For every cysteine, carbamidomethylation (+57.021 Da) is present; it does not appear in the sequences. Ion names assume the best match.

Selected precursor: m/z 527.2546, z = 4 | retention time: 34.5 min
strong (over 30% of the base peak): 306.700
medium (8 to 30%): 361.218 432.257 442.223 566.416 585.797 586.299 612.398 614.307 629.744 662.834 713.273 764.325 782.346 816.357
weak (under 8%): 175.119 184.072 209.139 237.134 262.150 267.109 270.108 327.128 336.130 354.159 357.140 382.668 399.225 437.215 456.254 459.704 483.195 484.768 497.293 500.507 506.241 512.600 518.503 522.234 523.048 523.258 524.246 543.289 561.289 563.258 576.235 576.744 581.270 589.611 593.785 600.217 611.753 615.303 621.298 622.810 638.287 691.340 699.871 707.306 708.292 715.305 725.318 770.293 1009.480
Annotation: y1 = 175.119, a2 = 209.139, b2 = 237.134, internal PGD = 270.108, y5 2+ = 306.700, internal GPGD = 327.128, b8-H2O 2+ = 354.159, internal PGDS = 357.140, b9-H2O 2+ = 382.668, b4 = 437.215, y13 3+ = 442.223, y8 2+ = 456.254, b11-H2O 2+ = 459.704, y9 2+ = 484.768, b5-H2O = 506.241, b5 = 524.246, b6-H2O = 563.258, b6 = 581.270, y11 2+ = 585.797, y11 2+ iso1 = 586.299, y5 = 612.398, y12 2+ = 614.307, b7 = 638.287, y13 2+ = 662.834, y14 2+ = 691.340, b8-H2O = 707.306, b8 = 725.318, b9-H2O = 764.325, b9 = 782.346
Leading candidate: HVEASGGSGPGDSGPSDPRLAR [very high]
Modified residues: none | Theoretical neutral mass: 2104.9886 Da | Error: +0.3 ppm | Explained intensity: 64% | Source protein: Zinc finger CCCH domain-containing protein 4 (ZC3H4, Q9UPT8) | Location: 873-894 | Protein's organism: Homo sapiens | Measured neutral mass: 2104.989 Da | Order taken from the database: H1-V2, E3-A4, D12-S13, P15-D17, P18-A21

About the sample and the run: Sampled organism(s): Homo sapiens. The digestion used trypsin. Method used for fragmentation: HCD.